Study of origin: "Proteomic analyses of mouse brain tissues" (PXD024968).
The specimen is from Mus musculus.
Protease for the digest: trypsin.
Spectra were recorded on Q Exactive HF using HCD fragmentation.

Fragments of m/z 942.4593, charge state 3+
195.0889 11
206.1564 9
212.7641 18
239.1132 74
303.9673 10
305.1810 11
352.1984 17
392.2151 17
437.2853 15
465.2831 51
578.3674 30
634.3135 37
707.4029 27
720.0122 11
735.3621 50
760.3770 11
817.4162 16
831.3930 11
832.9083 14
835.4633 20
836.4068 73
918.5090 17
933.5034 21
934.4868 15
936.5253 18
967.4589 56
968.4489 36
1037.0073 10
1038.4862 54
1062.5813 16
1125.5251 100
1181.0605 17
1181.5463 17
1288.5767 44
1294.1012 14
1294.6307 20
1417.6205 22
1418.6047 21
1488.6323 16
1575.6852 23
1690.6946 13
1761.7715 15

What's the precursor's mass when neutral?
First m/z − 1.00728, then × 3: 2824.356 Da.

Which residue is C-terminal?
Lysine (K)

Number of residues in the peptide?
28 residues.

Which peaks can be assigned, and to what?
| m/z | ion |
|---|---|
| 305.1810 | y3 |
| 392.2151 | y4 |
| 634.3135 | y7 |
| 735.3621 | y8 |
| 836.4068 | y9 |
| 967.4589 | y10 |
| 1038.4862 | y11 |
| 1125.5251 | y12 |
| 1288.5767 | y13 |
| 1417.6205 | y14 |
| 1575.6852 | y16 |
| 1690.6946 | y17 |
| 1761.7715 | y18 |
| 1181.0605 | y24^2 |
| 239.1132 | b2 |
| 352.1984 | b3 |
| 465.2831 | b4 |
| 578.3674 | b5 |
| 707.4029 | b6 |
| 835.4633 | b8 |
| 936.5253 | b9 |
| 918.5090 | b9-18 |
| 760.3770 | b15-18^2 |
| 1037.0073 | b20-18^2 |
| 437.2853 | a4 |

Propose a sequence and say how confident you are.
HTLIIEGATKADSAEYSAMTTGGQSSAK
Confidence: almost certain
Lower-ranked matches: none close

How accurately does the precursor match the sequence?
Calculation gives m/z 942.4589, hence an error of +0.4 ppm.

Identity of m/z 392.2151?
The signal at m/z 392.2151 is annotated y4: the last 4 residues (SSAK), charge 1+.

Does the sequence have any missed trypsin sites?
1 (after K10).

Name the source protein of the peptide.
Myosin-binding protein C, slow-type (Mybpc1, A0A571BEN1), residues 385 to 412.